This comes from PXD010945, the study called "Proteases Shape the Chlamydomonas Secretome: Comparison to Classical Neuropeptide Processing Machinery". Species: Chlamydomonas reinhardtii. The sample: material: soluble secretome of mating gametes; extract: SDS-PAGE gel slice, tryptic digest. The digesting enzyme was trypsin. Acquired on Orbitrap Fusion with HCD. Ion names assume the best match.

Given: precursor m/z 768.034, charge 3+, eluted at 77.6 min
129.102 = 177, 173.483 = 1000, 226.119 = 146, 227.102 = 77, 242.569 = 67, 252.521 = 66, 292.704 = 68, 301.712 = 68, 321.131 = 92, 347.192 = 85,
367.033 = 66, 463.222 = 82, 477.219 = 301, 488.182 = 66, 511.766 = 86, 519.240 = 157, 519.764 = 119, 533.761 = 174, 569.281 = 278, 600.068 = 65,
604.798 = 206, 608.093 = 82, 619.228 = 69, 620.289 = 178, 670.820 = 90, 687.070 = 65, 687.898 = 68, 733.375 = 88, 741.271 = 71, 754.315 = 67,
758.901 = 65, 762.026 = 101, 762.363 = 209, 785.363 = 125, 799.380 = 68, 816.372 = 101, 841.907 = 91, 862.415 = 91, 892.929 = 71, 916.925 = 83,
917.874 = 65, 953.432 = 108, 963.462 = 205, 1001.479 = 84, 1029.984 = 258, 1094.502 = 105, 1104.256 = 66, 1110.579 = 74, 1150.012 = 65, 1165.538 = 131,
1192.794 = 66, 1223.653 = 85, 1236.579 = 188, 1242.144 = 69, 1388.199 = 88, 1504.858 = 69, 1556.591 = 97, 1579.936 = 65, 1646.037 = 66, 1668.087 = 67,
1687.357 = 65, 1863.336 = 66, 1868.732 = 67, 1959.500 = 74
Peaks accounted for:
- y3 +EAK, 347.192
- y5 +GD, 519.240
- y6 +T, 620.289
- y7 +I, 733.375
- y8 +E, 862.415
- y9 +T, 963.462
- y10 +M, 1094.502
- y11 +A, 1165.538
- y12 +A, 1236.579
- y19^2+, 1001.479
- y20^2+ +G, 1029.984
- b8, 816.372
- b9 +H, 953.432
- b9^2+, 477.219
- b10^2+ +L, 533.761
- b11^2+ +A, 569.281
- b12^2+ +A, 604.798
- b15^2+ +MTE, 785.363
- b16^2+ +I, 841.907
- y1-H2O, 129.102
- y15-H2O^2+, 799.380
- b2-H2O, 226.119
- b2-NH3, 227.102
- p-H2O^3+, 762.026
- p-NH3^3+, 762.363
Proposed peptide: DKGGLSEEHLAAMTEITGDEAK (firm)
Modifications: none; Elemental formula: C95H156N26O38S; Calculated monoisotopic mass: 2301.0795 Da; Matched intensity: 50%; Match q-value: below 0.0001; Protein match: Nucleolar protein 56 (CHLRE_12g525200v5, A0A2K3D4E7); Protein's organism: Chlamydomonas reinhardtii; Precursor neutral mass: 2301.080 Da